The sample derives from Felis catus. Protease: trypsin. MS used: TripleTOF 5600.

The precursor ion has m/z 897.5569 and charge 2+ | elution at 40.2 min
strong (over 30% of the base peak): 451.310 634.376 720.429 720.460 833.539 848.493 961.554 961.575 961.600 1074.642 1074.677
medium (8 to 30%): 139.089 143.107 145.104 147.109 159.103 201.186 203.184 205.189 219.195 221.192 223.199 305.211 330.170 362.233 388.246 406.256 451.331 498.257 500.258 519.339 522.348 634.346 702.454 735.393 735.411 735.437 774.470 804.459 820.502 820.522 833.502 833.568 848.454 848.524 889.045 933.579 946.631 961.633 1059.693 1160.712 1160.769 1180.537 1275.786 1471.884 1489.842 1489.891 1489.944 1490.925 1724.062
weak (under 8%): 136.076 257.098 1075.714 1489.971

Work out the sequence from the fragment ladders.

For the precursor at m/z 897.5569 in charge state 2+, the neutral mass is 1793.099 Da.

y ions: C-terminus first, starting mass water plus a proton (19.018):
y1 451.310: +432.292 = K(+304.21)
y2 522.348: +71.038 = A
y4 720.460: +198.112 = a gap that could be P + T
y5 833.539: +113.079 = L/I
y6 946.631: +113.092 = L/I
y8 1160.769: +214.138 = a gap that could be L/I + T
y9 1275.786: +115.017 = D
The whole peptide (MH+) lies 518.32 above the last y ion, matching a gap that could be D + V, or L/I + T, after taking off the terminal +304.21

b ions, from the N-terminus, starting at a proton (1.007):
b1 406.256: +405.249 = T with the terminal +304.21
b2 519.339: +113.083 = L/I
b3 634.376: +115.037 = D
b4 735.411: +101.035 = T
b5 848.493: +113.082 = L/I
b6 961.575: +113.082 = L/I
b7 1074.677: +113.102 = L/I

Combined: [iTRAQ8plex]-TLDTLLL[198.112]AK[iTRAQ8plex]. These steps give only the mass of each gap. L stands for leucine or isoleucine, which have the same mass.

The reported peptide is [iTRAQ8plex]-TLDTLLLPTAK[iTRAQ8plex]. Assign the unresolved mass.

Gap 198.112 -> PT (198.100)
Peptide mass: 1793.112 Da (calculated).

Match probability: 0.99
Annotated peaks: intact tag (305.21), b1 (406.26), y1 (451.31), b2 (519.34), y2 (522.35), b3 (634.38), y4-H2O (702.45), y4 (720.46), b4 (735.41), a5 (820.50), y5 (833.54), b5 (848.49), precursor-NH3 2+ (889.05), a6 (933.58), y6 (946.63), b6 (961.58), y7 (1059.69), b7 (1074.68), y8 (1160.77), y9 (1275.79)